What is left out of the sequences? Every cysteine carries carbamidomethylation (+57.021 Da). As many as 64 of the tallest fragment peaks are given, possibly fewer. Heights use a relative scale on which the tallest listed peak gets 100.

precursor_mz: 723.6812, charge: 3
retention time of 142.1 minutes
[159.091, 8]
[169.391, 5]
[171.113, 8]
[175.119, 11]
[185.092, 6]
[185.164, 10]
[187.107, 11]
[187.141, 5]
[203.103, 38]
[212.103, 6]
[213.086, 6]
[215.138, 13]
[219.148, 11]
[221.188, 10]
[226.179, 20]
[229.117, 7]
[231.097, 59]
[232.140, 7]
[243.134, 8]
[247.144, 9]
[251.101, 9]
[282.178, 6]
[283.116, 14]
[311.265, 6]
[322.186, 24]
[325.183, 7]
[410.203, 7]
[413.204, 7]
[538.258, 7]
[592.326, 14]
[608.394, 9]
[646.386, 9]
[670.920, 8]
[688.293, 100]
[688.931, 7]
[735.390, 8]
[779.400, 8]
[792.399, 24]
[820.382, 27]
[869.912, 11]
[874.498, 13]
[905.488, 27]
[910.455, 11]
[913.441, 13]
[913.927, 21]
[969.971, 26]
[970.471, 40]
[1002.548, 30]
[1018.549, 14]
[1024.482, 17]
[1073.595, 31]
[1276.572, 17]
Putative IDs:
#1 TELSVSYIDHNMLQTDFR: high, 99%
PTMs: none; Molecular formula: C94H145N25O32S; Precursor error: +0.4 ppm; Bond coverage: 11 of 17; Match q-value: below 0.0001; From protein: Aconitate hydratase A (aco, O67656)
Fragment assignments: 175.119: y1, 203.103: a2, 213.086: b2-H2O, 231.097: b2, 322.186: y2, 413.204: b4-H2O, 538.258: y4, 779.400: y6, 820.382: y13++, 869.912: y14++, 910.455: y7, 913.441: y15++, 969.971: y16++, 970.471: y16++ iso1, 1024.482: y8, 1276.572: y10

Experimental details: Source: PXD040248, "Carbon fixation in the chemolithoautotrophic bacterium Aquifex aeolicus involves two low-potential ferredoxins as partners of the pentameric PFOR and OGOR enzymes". The sample was prepared from Aquifex aeolicus. Conditions of this sample: strain: VF5; material: cells; medium: SME mineral medium with thiosulfate under H2/CO2; time: late exponential phase; extract: total protein extract (5% SDS), S-Trap digestion. The digesting enzyme was trypsin. Precursors were fragmented using HCD; instrument: Q Exactive.